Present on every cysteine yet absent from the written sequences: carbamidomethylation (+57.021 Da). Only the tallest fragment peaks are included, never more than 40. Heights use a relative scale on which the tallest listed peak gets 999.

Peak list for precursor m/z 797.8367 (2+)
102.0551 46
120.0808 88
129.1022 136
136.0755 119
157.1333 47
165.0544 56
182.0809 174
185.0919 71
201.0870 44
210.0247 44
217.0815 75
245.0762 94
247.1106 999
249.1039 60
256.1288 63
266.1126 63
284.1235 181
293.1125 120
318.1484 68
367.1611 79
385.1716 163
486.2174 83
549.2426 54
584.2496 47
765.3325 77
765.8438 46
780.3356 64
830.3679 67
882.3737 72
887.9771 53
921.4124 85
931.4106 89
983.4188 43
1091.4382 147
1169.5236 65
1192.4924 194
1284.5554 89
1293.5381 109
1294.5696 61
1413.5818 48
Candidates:
1. (ac)-ASTTTCTRFTDEY 0.99
PTMs: acetylation on the N-terminus | Formula: C66H99N17O27S | Theoretical neutral mass: 1593.6617 Da | Mass error: -1.8 ppm | Backbone bonds with an ion: 10 of 12 | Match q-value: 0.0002 | Protein match: Calcium/calmodulin-dependent protein kinase type II subunit delta (CAMK2D, Q13557) | Position in protein: 2-14 | Taxon: Homo sapiens | Residues whose order the peaks leave open: A1-S2, F9-T10
Peaks accounted for:
102.0551: immonium E
120.0808: immonium F
136.0755: immonium Y
182.0809: y1
201.0870: b2
217.0815: internal TD
245.0762: internal DE
284.1235: b3-H2O
293.1125: y2-H2O
385.1716: b4-H2O
486.2174: b5-H2O
830.3679: y6
921.4124: b8
931.4106: y7
1091.4382: y8
1169.5236: b10
1192.4924: y9
1284.5554: b11
1293.5381: y10
1413.5818: b12

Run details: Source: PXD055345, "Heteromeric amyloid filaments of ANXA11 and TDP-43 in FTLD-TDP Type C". Source species: Homo sapiens. Recorded for this sample: material: prefrontal cortex, sarkosyl-insoluble filament extract; clinical group: FTLD-TDP type C; extract: sarkosyl-insoluble, chymotrypsin digest; fraction: 1. Proteins were subjected to digestion with chymotrypsin. Instrument: Q Exactive Plus, HCD.